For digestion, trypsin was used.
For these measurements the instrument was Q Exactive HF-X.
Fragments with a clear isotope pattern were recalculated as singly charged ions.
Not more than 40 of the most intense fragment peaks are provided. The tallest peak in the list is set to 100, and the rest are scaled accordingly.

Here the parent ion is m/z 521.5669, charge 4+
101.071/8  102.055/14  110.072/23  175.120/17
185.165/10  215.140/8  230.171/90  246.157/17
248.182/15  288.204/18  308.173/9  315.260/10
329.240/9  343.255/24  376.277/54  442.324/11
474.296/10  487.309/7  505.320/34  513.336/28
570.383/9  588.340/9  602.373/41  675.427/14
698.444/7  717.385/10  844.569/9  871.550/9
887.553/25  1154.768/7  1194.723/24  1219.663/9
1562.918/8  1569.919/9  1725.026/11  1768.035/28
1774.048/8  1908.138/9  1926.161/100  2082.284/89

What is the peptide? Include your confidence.
(+229.16)-VLQQVK(+229.16)AESEHK(+229.16)
How sure: 0.99

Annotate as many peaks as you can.
101.071: immonium Q
102.055: immonium E
110.072: immonium H
230.171: tag ion
329.240: b1+
376.277: y1+
442.324: b2+
513.336: y2+
570.383: b3+
698.444: b4+
1154.768: b6+

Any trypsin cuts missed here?
The number of missed sites is 1: after K6.

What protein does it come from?
Myosin-10 (MYH10, P35580), residues 1242 to 1253.

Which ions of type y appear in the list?
y1 and y2.

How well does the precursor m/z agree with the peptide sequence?
The error is -1.0 ppm relative to the theoretical m/z of 521.5674.